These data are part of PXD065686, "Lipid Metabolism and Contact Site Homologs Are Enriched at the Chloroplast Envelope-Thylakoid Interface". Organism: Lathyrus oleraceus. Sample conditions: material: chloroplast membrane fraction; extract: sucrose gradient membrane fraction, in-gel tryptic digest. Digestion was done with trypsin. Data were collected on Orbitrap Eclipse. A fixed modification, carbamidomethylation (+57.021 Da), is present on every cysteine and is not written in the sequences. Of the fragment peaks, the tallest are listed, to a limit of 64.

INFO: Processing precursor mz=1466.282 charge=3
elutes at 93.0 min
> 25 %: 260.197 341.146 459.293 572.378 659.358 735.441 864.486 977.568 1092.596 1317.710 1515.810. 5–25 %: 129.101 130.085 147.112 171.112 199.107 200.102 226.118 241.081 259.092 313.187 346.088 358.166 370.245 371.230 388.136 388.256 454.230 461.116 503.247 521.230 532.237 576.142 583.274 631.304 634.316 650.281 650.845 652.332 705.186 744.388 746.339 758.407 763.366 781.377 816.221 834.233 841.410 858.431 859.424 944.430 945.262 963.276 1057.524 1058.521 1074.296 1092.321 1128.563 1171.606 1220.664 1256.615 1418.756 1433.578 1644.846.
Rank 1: VSSTQQLNDDDDDVEEDDDDDEEEEPTPQDLEYIAQIK
Posterior probability: 99%
Alternative assignments: n/a
Modifications: none | Chemical formula: C179H270N44O85 | Calculated mass: 4395.8158 Da | Intensity explained: 83% | Bonds covered: 19 of 37 | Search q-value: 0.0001 | Species: Pisum sativum
Assignments: 147.11 (y(1)); 260.20 (y(2)); 388.26 (y(3)); 459.29 (y(4)); 572.38 (y(5)); 735.44 (y(6)); 864.49 (y(7)); 977.57 (y(8)); 1092.60 (y(9)); 1220.66 (y(10)); 1317.71 (y(11)); 659.36 (y(11)^2); 1418.76 (y(12)); 1515.81 (y(13)); 758.41 (y(13)^2); 1644.85 (y(14)); 503.25 (b(5)); 631.30 (b(6)); 744.39 (b(7)); 858.43 (b(8)); 1433.58 (b(13)); 129.10 (y(1)-H2O); 130.09 (y(1)-NH3); 370.25 (y(3)-H2O); 371.23 (y(3)-NH3); 650.85 (y(11)-NH3^2); 841.41 (b(8)-NH3); 171.11 (internal PT-CO); 199.11 (internal PT); 200.10 (internal AQ); 226.12 (internal PQ); 241.08 (internal EE-H2O); 259.09 (internal EE); 313.19 (internal IAQ); 341.15 (internal PQD); 346.09 (internal DDD); 388.14 (internal EEE); 454.23 (internal PQDL); 461.12 (internal DDDD); 583.27 (internal PQDLE); 652.33 (internal PTPQDL); 746.34 (internal PQDLEY)